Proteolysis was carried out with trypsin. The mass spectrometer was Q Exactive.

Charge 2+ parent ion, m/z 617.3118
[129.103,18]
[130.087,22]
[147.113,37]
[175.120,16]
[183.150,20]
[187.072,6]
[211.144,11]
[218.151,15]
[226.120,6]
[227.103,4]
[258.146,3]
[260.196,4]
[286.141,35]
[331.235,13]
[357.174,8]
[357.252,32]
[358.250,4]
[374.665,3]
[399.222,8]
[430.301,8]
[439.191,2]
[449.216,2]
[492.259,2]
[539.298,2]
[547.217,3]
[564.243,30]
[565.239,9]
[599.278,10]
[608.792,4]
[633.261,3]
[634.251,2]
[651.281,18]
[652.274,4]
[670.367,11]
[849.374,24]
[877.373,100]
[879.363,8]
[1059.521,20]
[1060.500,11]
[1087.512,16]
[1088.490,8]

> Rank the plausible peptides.
RYEDSPEPIK
Estimated confidence: secure, 99%

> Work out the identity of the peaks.
ion	m/z
y(1)-H2O	129.103
y(1)-NH3	130.087
y(1)	147.113
internal PI-CO	183.150
internal PI	211.144
internal PE	227.103
y(2)	260.196
y(3)	357.252
b(6)^2	374.665
b(7)^2	439.191
b(3)	449.216
b(4)-NH3	547.217
b(4)	564.243
p-NH3^2	608.792
b(5)-H2O	633.261
b(5)-NH3	634.251
b(5)	651.281
y(6)	670.367
a(7)	849.374
b(7)	877.373
a(9)	1059.521
y(9)-NH3	1060.500
b(9)	1087.512

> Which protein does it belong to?
(thale cress) hypothetical protein (At1g14950, A0A178W9B3), residues 123 to 132; number of other genes with the same peptide: 1.

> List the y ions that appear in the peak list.
y1, y2, y3 and y6.